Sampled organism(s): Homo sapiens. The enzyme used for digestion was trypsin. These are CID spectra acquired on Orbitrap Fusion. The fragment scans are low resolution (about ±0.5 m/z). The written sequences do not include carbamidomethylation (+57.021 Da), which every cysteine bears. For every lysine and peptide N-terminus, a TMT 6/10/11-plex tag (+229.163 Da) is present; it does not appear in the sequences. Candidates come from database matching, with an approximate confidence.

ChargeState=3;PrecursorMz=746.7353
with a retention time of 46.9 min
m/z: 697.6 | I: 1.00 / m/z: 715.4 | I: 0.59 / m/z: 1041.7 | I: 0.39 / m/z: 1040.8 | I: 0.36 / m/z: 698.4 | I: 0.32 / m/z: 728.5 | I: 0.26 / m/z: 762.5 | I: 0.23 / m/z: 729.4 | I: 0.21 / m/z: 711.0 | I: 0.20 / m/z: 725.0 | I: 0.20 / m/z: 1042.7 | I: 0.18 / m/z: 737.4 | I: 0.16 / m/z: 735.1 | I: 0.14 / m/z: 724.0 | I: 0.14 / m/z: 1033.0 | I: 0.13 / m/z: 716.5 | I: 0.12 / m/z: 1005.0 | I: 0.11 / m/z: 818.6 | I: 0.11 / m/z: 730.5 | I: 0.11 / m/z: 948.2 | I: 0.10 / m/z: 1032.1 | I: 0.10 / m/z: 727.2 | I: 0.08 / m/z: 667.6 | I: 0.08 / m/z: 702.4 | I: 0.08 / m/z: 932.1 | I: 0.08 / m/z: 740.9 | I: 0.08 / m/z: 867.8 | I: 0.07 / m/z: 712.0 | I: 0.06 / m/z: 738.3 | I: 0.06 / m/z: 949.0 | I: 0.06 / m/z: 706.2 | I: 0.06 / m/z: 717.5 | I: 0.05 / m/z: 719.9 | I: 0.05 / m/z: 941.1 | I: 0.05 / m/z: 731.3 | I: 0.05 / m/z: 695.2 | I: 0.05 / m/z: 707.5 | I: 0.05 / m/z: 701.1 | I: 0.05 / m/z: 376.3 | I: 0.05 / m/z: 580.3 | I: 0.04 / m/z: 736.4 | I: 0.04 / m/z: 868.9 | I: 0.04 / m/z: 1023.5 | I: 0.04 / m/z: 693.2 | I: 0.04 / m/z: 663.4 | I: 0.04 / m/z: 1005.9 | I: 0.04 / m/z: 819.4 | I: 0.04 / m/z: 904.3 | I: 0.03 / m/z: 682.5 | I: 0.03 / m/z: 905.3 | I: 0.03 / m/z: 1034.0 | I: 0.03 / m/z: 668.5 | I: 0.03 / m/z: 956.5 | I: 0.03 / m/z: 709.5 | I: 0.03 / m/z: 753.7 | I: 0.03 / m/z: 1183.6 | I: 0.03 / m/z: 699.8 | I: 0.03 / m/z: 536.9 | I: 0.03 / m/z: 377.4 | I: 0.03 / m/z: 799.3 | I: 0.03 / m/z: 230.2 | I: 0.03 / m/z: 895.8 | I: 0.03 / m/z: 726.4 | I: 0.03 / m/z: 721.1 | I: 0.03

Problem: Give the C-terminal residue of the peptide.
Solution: Lysine (K)

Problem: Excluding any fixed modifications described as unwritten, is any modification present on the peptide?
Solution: None to report.

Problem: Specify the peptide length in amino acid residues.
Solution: Number of residues: 15.

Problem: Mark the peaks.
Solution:
| m/z | ion |
|---|---|
| 376.3 | y1 |
| 536.9 | y5(2+) |
| 667.6 | y8(2+) |
| 702.4 | y9-17(2+) or y9-18(2+) |
| 711.0 | y9(2+) |
| 715.4 | y4 |
| 716.5 | y4 iso1 |
| 762.5 | b11(2+) |
| 818.6 | b6 |
| 819.4 | b6 iso1 |
| 932.1 | b14(2+) |
| 948.2 | y14(2+) |

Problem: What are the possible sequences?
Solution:
1. NSGNSESSSSKPNQK [99%]

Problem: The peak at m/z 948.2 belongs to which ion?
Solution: Identity of m/z 948.2: y14(2+) - the last 14 residues (SGNSESSSSKPNQK), charge 2+.

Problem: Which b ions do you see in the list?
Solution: b6, b11 and b14.